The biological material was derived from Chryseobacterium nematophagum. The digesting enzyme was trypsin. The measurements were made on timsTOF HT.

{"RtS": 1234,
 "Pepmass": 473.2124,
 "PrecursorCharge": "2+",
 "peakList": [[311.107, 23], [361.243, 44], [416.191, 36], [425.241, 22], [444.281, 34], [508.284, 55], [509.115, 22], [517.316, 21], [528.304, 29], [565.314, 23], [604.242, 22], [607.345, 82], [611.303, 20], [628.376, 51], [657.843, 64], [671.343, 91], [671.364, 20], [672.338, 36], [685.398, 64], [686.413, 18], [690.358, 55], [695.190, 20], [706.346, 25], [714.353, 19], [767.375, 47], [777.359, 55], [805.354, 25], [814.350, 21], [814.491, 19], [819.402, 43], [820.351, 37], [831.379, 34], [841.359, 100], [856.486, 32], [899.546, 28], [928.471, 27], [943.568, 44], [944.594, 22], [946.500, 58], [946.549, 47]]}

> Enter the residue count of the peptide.
It has 7 residues.

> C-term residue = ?
Lysine, i.e. K.

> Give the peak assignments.
m/z 361.243: y3 +ITK
m/z 508.284: y4 +M[+15.9949]
m/z 671.343: y5 +Y
m/z 831.379: y6 +C[+57.0215]
m/z 416.191: y6++
m/z 444.281: y4-CH4SO
m/z 607.345: y5-CH4SO
m/z 767.375: y6-CH4SO
m/z 814.350: y6-NH3

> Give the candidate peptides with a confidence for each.
NC[+57.0215]YM[+15.9949]ITK
Conf.: 99%

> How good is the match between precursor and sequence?
From the calculated m/z, 473.2121, an error of +0.7 ppm follows.

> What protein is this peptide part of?
L-type lectin-like domain-containing protein (D1632_03300, A0A3M7LE36), residues 506 to 512; number of other genes with the same peptide: 1.

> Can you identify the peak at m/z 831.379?
The ion observed at m/z 831.379 is y6. It represents the last 6 residues (CYMITK), charge 1+.

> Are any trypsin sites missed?
No site was missed.